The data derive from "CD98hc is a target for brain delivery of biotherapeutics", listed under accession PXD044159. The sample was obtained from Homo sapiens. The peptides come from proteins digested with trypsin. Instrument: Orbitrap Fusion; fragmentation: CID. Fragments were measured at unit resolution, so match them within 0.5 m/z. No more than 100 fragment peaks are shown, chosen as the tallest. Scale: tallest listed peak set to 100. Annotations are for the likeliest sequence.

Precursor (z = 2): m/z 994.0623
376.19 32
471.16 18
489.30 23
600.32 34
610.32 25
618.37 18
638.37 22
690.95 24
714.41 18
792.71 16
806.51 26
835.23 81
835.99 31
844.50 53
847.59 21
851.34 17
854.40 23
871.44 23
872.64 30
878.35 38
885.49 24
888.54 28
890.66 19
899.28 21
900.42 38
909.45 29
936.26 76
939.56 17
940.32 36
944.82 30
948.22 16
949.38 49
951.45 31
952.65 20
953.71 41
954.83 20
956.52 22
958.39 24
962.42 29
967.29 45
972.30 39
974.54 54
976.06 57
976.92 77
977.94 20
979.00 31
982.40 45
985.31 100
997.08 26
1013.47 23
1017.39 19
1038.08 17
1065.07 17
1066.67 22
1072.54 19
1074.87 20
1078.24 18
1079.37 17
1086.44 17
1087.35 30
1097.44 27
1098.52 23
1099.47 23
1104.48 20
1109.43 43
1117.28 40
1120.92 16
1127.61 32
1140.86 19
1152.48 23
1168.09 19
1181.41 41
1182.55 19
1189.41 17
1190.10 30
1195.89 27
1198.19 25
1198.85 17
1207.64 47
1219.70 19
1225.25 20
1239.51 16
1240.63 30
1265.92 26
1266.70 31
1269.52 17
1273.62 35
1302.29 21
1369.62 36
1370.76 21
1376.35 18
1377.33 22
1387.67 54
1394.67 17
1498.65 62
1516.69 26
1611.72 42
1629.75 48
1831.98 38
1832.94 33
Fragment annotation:
y1: 376.19
b2: 471.16
y2: 489.30
b3: 600.32
y3: 618.37
b4: 714.41
b6: 900.42
y6-H2O: 956.52
y6: 974.54
parent-H2O++: 985.31
b7: 1013.47
a8: 1099.47
b8: 1127.61
b9: 1240.63
y9: 1273.62
b10: 1369.62
b10 iso1: 1370.76
y10: 1387.67
b11: 1498.65
y11: 1516.69
b12: 1611.72
y12: 1629.75
Potential peptides: {"[TMT6plex]-QLENGEINIEELK[TMT6plex]": 0.99}
PTMs: a TMT 6/10/11-plex tag on the N-terminus and a TMT 6/10/11-plex tag on K13
Formula: C81[13C]8H149N19[15N]2O29
Precursor mass error: +3.1 ppm
Explained intensity: 26%
Cleavages seen: 11 of 12
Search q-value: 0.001
Protein match: Dual specificity calcium/calmodulin-dependent 3',5'-cyclic nucleotide phosphodiesterase 1B (PDE1B, Q01064)
Residues: 45-57
Protein's organism: Homo sapiens
Neutral mass: 1986.110 Da
Order not shown by the fragments: G5-E6